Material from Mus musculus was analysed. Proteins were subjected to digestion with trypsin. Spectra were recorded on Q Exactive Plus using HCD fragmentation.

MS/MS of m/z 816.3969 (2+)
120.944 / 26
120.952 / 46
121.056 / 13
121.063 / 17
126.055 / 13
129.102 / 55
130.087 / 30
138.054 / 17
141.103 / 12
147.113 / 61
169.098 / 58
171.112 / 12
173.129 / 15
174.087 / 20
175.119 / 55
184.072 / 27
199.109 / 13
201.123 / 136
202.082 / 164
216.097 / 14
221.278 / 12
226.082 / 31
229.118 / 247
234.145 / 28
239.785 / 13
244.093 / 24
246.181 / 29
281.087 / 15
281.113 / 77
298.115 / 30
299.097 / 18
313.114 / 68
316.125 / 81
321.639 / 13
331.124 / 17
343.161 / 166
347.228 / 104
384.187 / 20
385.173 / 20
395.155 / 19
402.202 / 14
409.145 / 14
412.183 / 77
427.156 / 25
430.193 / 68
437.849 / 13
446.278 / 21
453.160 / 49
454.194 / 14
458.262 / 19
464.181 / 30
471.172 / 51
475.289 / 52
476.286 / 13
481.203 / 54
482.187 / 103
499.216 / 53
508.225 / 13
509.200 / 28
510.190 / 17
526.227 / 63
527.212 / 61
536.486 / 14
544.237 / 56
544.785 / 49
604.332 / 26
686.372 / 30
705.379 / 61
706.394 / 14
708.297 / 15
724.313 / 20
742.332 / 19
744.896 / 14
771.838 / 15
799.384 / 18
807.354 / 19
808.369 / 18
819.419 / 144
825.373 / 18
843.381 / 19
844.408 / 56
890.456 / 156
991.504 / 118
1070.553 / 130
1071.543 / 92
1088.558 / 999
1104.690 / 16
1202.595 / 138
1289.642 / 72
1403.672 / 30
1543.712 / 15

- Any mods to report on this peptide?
  No, none.

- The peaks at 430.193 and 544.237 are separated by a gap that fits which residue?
  The match is asparagine (N): gap 114.044, residue mass 114.043.

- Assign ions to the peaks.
  y_1 +K = 147.113; y_2 +V = 246.181; y_3 +T = 347.228; y_4 +Q = 475.289; y_5 +E = 604.332; y_6 +T = 705.379; y_7 +N = 819.419; y_8 +A = 890.456; y_9 +T = 991.504; y_10 +P = 1088.558; y_10 2+ = 544.785; y_11 +N = 1202.595; y_12 +S = 1289.642; y_13 +N = 1403.672; b_2 +VE = 229.118; b_3 +N = 343.161; b_4 +S = 430.193; b_5 +N = 544.237; b_7 +PT = 742.332; y_1-H2O = 129.102; y_1-NH3 = 130.087; y_4-NH3 = 458.262; y_10-H2O = 1070.553; y_10-NH3 = 1071.543; b_4-H2O = 412.183; b_5-H2O = 526.227; b_5-NH3 = 527.212; a_2 = 201.123; int PT-CO = 171.112; int NS-CO = 174.087; int NS-H2O = 184.072; int PT = 199.109; int NS = 202.082; int NT = 216.097; int EN-H2O = 226.082; int EN = 244.093; int NSN-H2O = 298.115; int ENS-H2O = 313.114; int NSN = 316.125; int ENS = 331.124; int NPTA = 384.187

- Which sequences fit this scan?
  {"VENSNPTANTEQTVK": "99%"}

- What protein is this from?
  Leucine-rich repeat-containing protein 7 (Lrrc7, Q80TE7), residues 596 to 610.